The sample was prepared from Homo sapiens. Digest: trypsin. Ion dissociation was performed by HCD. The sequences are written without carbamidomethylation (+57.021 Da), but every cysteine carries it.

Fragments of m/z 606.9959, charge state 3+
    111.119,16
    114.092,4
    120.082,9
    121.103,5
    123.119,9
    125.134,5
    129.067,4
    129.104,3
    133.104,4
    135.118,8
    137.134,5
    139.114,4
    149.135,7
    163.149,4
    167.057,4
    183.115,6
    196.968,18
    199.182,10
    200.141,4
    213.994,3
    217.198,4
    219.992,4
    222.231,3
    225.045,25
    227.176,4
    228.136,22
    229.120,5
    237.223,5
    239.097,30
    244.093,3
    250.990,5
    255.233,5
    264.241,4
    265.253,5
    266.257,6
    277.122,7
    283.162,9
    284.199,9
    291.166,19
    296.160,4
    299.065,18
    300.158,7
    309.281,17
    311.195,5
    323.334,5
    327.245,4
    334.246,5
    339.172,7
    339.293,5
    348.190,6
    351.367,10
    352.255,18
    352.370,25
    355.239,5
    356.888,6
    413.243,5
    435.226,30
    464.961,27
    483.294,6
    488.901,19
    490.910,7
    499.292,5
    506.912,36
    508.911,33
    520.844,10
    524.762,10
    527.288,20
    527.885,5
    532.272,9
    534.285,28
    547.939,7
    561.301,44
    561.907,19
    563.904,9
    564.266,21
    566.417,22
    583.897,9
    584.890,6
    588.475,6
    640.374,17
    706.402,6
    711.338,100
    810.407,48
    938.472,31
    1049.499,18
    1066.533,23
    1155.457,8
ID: GAVEGILIQQVFESGGSK, 99%
Calculated monoisotopic mass: 1817.9523 Da | Precursor neutral mass: 1817.966 Da | Residues whose order the peaks leave open: G1-A2, E4-I6, G16-K18
Marked peaks: 711.338 (y7), 810.407 (y8), 938.472 (y9), 435.226 (y5), 1066.533 (y10), 228.136 (b3), 564.266 (y6), 527.288 (b6), 291.166 (y3), 1049.499 (y10-NH3), 640.374 (b7), 524.762 (y10-H2O^2+), 284.199 (internal-GIL), 120.082 (immonium F), 300.158 (internal-AVE), 339.172 (b4-H2O), 348.190 (y4), 483.294 (internal-LIQQ), 499.292 (a6), 413.243 (internal-EGIL), 355.239 (internal-LIQ), 129.067 (b2), 200.141 (a3), 129.104 (y1-H2O)